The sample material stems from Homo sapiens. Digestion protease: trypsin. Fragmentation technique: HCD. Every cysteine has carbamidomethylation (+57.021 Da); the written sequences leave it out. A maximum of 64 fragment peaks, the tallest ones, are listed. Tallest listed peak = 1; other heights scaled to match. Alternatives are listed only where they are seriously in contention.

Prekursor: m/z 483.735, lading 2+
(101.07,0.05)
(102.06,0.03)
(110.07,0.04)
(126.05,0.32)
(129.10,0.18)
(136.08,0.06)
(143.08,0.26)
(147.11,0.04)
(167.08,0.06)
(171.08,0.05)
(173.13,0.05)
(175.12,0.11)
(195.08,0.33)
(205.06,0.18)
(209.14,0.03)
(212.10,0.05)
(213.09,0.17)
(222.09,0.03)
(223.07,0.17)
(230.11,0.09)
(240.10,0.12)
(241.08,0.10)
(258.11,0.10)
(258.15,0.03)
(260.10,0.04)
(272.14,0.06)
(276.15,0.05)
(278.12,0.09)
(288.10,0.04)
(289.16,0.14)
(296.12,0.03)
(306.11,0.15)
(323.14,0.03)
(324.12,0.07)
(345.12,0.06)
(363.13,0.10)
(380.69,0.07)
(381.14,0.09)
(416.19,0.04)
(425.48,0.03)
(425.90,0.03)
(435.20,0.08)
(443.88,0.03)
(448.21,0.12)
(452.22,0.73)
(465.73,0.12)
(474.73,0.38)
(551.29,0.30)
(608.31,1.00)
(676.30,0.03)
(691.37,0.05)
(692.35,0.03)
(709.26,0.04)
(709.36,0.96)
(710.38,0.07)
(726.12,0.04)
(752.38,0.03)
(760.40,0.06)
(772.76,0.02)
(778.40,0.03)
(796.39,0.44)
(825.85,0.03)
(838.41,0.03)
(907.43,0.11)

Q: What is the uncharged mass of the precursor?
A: The expression (m/z − 1.00728) × 2 evaluates to 965.455 Da.

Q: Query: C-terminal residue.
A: R (arginine).

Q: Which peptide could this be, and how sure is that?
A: (+42.01)-QSTGVYNR
Estimated probability: 99%

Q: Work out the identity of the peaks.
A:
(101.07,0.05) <imm(Q)>
(102.06,0.03) <?>
(110.07,0.04) <?>
(126.05,0.32) <?>
(129.10,0.18) <?>
(136.08,0.06) <imm(Y)>
(143.08,0.26) <a1>
(147.11,0.04) <?>
(167.08,0.06) <?>
(171.08,0.05) <b1>
(173.13,0.05) <?>
(175.12,0.11) <y1>
(195.08,0.33) <?>
(205.06,0.18) <?>
(209.14,0.03) <?>
(212.10,0.05) <?>
(213.09,0.17) <?>
(222.09,0.03) <?>
(223.07,0.17) <?>
(230.11,0.09) <a2>
(240.10,0.12) <b2-H2O>
(241.08,0.10) <b2-NH3>
(258.11,0.10) <b2>
(258.15,0.03) <int(TGV)>
(260.10,0.04) <?>
(272.14,0.06) <y2-NH3>
(276.15,0.05) <y4^2>
(278.12,0.09) <int(YN)>
(288.10,0.04) <?>
(289.16,0.14) <y2>
(296.12,0.03) <?>
(306.11,0.15) <?>
(323.14,0.03) <?>
(324.12,0.07) <?>
(345.12,0.06) <?>
(363.13,0.10) <?>
(380.69,0.07) <?>
(381.14,0.09) <?>
(416.19,0.04) <?>
(425.48,0.03) <?>
(425.90,0.03) <?>
(435.20,0.08) <?>
(443.88,0.03) <?>
(448.21,0.12) <?>
(452.22,0.73) <y3>
(465.73,0.12) <?>
(474.73,0.38) <parent-H2O^2>
(551.29,0.30) <y4>
(608.31,1.00) <y5>
(676.30,0.03) <?>
(691.37,0.05) <?>
(692.35,0.03) <?>
(709.26,0.04) <?>
(709.36,0.96) <y6>
(710.38,0.07) <?>
(726.12,0.04) <?>
(752.38,0.03) <?>
(760.40,0.06) <?>
(772.76,0.02) <?>
(778.40,0.03) <?>
(796.39,0.44) <y7>
(825.85,0.03) <?>
(838.41,0.03) <?>
(907.43,0.11) <?>

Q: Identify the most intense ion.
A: It is y5 at m/z 608.31: the last 5 residues (GVYNR), charge 1+.

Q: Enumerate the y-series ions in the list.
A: y1, y2, y3, y4, y5, y6 and y7.

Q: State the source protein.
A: Leiomodin-1 (LMOD1, P29536), residues 58 to 65.

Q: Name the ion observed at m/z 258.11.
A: m/z: 258.11 | Ion: b2 | Description: the first 2 residues (QS), charge 1+